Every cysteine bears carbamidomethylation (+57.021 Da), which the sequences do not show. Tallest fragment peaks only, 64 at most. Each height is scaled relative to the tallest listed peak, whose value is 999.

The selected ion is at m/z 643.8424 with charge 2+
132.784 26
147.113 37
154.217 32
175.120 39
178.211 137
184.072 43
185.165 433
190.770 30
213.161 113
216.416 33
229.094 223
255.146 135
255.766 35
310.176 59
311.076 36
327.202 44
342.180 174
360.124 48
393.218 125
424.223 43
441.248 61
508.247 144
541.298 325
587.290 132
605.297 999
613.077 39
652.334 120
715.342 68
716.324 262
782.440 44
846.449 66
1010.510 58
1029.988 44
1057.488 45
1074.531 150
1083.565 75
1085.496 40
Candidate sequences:
* LVNNIQPN[Deamidated]M[Oxidation]VK - confident, 99%
Mods: deamidation on N8 and oxidation on M9
Formula: C55H95N15O18S
Explained intensity: 75%
Source protein: Transgelin (LOC113494779, A0A7E5VL65)
Protein's organism: Trichoplusia ni
Neutral mass: 1285.670 Da
Residues the ladder does not order: L1-V2, I5-Q6, M9-V10
Ions assigned: y5 at 605.297, a2 at 185.165, y5-CH4SO at 541.298, y6-NH3 at 716.324, int(NN) at 229.094, int(NNI) at 342.180, y9 at 1074.531, y4 at 508.247, y3 at 393.218, b2 at 213.161, y7 at 846.449, b4 at 441.248, b3-NH3 at 310.176, int(PN[Deamidated]M[Oxidation]) at 360.124, y9-NH3 at 1057.488, b3 at 327.202, y7-CH4SO at 782.440, b4-NH3 at 424.223, y1 at 147.113

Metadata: Species in the dataset: Spodoptera frugiperda and Trichoplusia ni. Sample conditions: strain: High Five; material: cells; extract: tryptic peptides, high pH reversed-phase prefractionated; method: MaxQuant Andromeda peak list, HCD FTMS. The proteins had been digested by trypsin. Charge deconvolution was applied to those fragments whose charge was readable.